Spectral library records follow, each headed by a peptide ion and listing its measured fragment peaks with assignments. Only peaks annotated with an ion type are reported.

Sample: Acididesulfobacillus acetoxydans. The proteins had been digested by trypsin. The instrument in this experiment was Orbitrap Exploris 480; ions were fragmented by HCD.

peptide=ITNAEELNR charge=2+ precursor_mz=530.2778
```
158.093/8 [y1-NH3+]
175.120/12 [y1+]
186.089/7 [internal NA]
187.145/39 [a2+]
197.129/5 [b2-H2O+]
198.090/2 [internal TN-H2O]
215.140/22 [b2+]
216.099/11 [internal TN]
272.139/4 [y2-NH3+]
287.139/4 [internal TNA]
289.163/6 [y2+]
311.172/5 [b3-H2O+]
329.186/5 [b3+]
402.247/12 [y3+]
513.286/4 [y4-H2O+]
642.321/5 [y5-H2O+]
660.335/45 [y5+]
731.373/48 [y6+]
828.393/14 [y7-NH3+]
845.415/100 [y7+]
929.445/13 [y8-NH3+]
946.464/59 [y8+]
```
Confidence in the match: 0.99

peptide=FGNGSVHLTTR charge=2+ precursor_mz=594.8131
```
110.072/15 [immonium H]
120.081/87 [immonium F]
172.072/8 [internal GN]
175.120/21 [y1+]
177.103/12 [a2+]
205.098/20 [b2+]
276.170/8 [y2+]
314.184/19 [y5++]
319.142/7 [b3+]
363.719/5 [y6++]
376.163/6 [b4+]
377.216/39 [y3+]
407.236/5 [y7++]
435.744/24 [y8++]
445.185/6 [b5-H2O+]
484.255/12 [y9-NH3++]
490.301/53 [y4+]
492.767/51 [y9++]
512.274/6 [y10-H2O++]
512.767/21 [y10-NH3++]
521.277/61 [y10++]
585.805/43 [prec-H2O++]
586.304/62 [prec-NH3++]
627.361/100 [y5+]
671.330/6 [a7+]
699.324/13 [b7+]
726.428/46 [y6+]
812.408/9 [b8+]
813.461/38 [y7+]
870.485/51 [y8+]
913.459/6 [b9+]
984.533/24 [y9+]
1024.519/7 [y10-NH3+]
1041.549/27 [y10+]
```
Confidence in the match: 0.99

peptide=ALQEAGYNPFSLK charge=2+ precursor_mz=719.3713
```
101.072/34 [immonium Q]
102.056/16 [immonium E]
120.081/25 [immonium F]
129.103/55 [y1-H2O+]
130.087/13 [y1-NH3+]
136.076/83 [immonium Y]
147.113/29 [y1+]
157.134/54 [a2+]
185.130/71 [b2+]
313.191/14 [b3+]
591.355/34 [y5+]
618.313/19 [y11-H2O++]
705.391/23 [y6+]
850.457/100 [y7-H2O+]
925.484/39 [y8+]
996.516/34 [y9+]
1125.569/29 [y10+]
```
Confidence in the match: 0.90

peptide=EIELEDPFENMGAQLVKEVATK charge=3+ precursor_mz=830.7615
```
102.056/23 [a1+]
129.103/10 [y1-H2O+]
147.113/8 [y1+]
215.140/78 [a2+]
217.136/6 [internal PF-CO]
225.124/26 [b2-H2O+]
243.135/37 [b2+]
245.131/5 [internal PF]
248.163/8 [y2+]
319.199/14 [y3+]
354.168/33 [b3-H2O+]
358.161/8 [internal LED]
372.178/31 [b3+]
374.175/7 [internal PFE]
418.271/7 [y4+]
467.256/9 [b4-H2O+]
485.264/6 [b4+]
489.201/6 [internal EDPF]
547.311/8 [y5+]
675.408/11 [y6+]
694.887/8 [y13++]
759.405/10 [y14++]
774.470/7 [y7+]
832.944/11 [y15++]
872.460/6 [y16-H2O++]
872.957/11 [y16-NH3++]
881.470/100 [y16++]
887.567/8 [y8+]
930.475/7 [y17-NH3++]
938.982/39 [y17++]
994.509/9 [y18-H2O++]
1003.506/28 [y18++]
1015.618/7 [y9+]
1060.053/18 [y19++]
1115.570/6 [y20-H2O++]
1124.582/13 [y20++]
1143.681/22 [y11+]
1274.720/8 [y12+]
1388.775/12 [y13+]
```
Confidence in the match: 0.99

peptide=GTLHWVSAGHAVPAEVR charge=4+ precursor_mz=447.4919
```
110.072/50 [immonium H]
131.082/18 [a2+]
159.078/13 [b2+]
159.090/12 [immonium W]
175.120/25 [y1+]
266.125/6 [internal AGH]
274.189/29 [y2+]
286.166/23 [y5++]
403.232/16 [y3+]
437.233/7 [internal LHW]
439.749/8 [y8++]
474.270/16 [y4+]
495.262/9 [y10-NH3++]
505.936/8 [y14+++]
514.759/10 [b10-H2O++]
523.764/19 [b10++]
547.295/21 [y11++]
550.283/8 [b11-H2O++]
559.282/23 [b11++]
571.322/100 [y5+]
595.308/8 [b5+]
608.818/8 [b12++]
670.394/20 [y6+]
689.866/11 [y13++]
741.424/22 [y7+]
```
Confidence in the match: 0.99